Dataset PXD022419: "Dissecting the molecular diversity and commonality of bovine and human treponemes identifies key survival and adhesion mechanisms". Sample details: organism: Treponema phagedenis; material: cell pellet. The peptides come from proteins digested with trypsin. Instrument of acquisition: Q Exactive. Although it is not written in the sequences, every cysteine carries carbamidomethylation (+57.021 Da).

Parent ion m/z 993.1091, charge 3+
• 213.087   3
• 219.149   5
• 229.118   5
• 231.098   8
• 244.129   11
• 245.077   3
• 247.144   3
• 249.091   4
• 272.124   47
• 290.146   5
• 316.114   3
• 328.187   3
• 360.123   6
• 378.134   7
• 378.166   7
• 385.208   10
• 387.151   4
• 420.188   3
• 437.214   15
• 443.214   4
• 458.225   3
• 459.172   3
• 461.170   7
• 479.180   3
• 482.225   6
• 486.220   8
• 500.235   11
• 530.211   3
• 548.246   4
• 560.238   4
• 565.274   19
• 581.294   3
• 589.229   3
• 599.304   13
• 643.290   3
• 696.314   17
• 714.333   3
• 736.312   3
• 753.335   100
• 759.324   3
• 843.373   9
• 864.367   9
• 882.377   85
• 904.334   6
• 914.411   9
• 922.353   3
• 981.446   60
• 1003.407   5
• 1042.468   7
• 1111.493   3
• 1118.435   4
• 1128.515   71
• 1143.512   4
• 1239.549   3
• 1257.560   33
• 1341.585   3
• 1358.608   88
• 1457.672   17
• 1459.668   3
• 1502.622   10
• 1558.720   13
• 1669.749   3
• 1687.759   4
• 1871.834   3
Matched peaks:
ion	m/z
y2	290.146
y3	437.214
y4	565.274
y5	696.314
y6	753.335
y7	882.377
y8	981.446
y9	1128.515
y10	1257.560
y11	1358.608
y12	1457.672
y13	1558.720
y14	1687.759
y21^2	1239.549
b3	272.124
b4	385.208
b5	500.235
b6	599.304
b7	714.333
b8	843.373
b9	914.411
b10	1042.468
b11	1143.512
y3-17	420.188
y4-17	548.246
y6-17	736.312
y7-18	864.367
y9-17	1111.493
y11-17	1341.585
y14-18	1669.749
b5-18	482.225
b6-18	581.294
b14-18	1502.622
a3	244.129
internal-ET-18	213.087
internal-FV-28	219.149
internal-ID	229.118
internal-ET	231.098
internal-DE	245.077
internal-FV	247.144
internal-TM[Oxidation]	249.091
internal-DEA	316.114
internal-VID	328.187
internal-TM[Oxidation]E-18	360.123
internal-TM[Oxidation]E	378.134
internal-TEF	378.166
internal-IDVD	443.214
internal-DVDE	459.172
internal-TM[Oxidation]ET	479.180
Match: DGVIDVDEAQTM[Oxidation]ETVTEFVEGMQFDR - 99%
Mass error: +1.7 ppm
Intensity explained: 93%
Protein: Chaperonin GroEL (groL, A0A0B7GQ81)
Location: 171-196